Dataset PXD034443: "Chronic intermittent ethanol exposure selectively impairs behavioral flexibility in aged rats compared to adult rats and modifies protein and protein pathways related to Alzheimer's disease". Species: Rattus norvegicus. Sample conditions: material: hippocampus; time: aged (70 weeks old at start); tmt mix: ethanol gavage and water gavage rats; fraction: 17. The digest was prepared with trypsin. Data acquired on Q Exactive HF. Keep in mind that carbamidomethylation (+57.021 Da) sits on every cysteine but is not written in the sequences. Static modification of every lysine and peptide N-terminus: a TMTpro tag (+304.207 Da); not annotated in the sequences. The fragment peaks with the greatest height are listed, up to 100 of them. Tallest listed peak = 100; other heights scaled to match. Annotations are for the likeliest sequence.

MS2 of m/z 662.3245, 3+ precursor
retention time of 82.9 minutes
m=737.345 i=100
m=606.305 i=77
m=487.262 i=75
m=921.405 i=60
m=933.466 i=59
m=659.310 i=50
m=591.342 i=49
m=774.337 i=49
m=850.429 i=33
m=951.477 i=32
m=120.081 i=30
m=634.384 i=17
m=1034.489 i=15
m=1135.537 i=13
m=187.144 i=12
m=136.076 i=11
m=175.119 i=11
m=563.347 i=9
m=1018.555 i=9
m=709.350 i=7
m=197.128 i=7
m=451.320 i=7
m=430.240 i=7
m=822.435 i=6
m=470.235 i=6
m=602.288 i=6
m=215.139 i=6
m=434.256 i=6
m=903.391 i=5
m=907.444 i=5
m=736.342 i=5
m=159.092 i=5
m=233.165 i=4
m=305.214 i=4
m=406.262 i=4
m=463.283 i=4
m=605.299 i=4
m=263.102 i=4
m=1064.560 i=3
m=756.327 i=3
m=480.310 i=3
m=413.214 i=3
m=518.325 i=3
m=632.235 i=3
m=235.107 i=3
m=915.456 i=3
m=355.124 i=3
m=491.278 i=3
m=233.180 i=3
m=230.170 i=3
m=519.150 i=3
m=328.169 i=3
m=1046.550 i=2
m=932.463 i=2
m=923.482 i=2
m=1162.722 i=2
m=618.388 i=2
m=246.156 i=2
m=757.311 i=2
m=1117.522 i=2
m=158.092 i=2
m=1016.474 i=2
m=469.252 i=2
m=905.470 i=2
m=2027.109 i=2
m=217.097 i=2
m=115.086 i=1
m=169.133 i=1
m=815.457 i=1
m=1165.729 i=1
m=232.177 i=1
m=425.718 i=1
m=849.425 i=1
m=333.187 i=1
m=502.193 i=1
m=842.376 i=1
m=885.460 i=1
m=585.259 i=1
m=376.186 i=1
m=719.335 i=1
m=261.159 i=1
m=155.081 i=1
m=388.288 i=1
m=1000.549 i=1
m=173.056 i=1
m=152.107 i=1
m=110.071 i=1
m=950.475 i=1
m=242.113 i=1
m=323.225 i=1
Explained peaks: 120.081 [immonium F], 155.081 [GP internal], 158.092 [y1-NH3], 173.056 [GD internal], 175.119 [y1], 187.144 [LT-CO internal], 197.128 [LT-H2O internal], 215.139 [LT internal], 233.165 [LF-CO internal], 235.107 [FD-CO internal], 242.113 [GPS internal], 246.156 [y2], 261.159 [LF internal], 263.102 [FD internal], 305.214 [tag ion], 333.187 [y3], 376.186 [LFD internal], 406.262 [a1], 413.214 [y4-NH3], 430.240 [y4], 434.256 [b1], 463.283 [a2], 469.252 [y5-H2O], 470.235 [y5-NH3], 487.262 [y5], 491.278 [b2], 585.259 [y6-NH3], 602.288 [y6], 606.305 [b3], 659.310 [y7], 709.350 [a4], 719.335 [b4-H2O], 737.345 [b4], 756.327 [y8-H2O], 757.311 [y8-NH3], 774.337 [y8], 822.435 [a5], 850.429 [b5], 903.391 [y9-H2O], 921.405 [y9], 923.482 [a6], 933.466 [b6-H2O], 951.477 [b6], 1016.474 [y10-H2O], 1034.489 [y10], 1046.550 [b7-H2O], 1064.560 [b7], 1117.522 [y11-H2O], 1135.537 [y11]
Top candidate: EGDMLTLFDGDGPSAR (very high)
Modifications: only the fixed ones | Error: -0.8 ppm | Share of listed intensity explained: 81% | Bond coverage: 15 of 15 | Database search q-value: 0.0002 | Organism: Rattus norvegicus | Order not shown by the fragments: none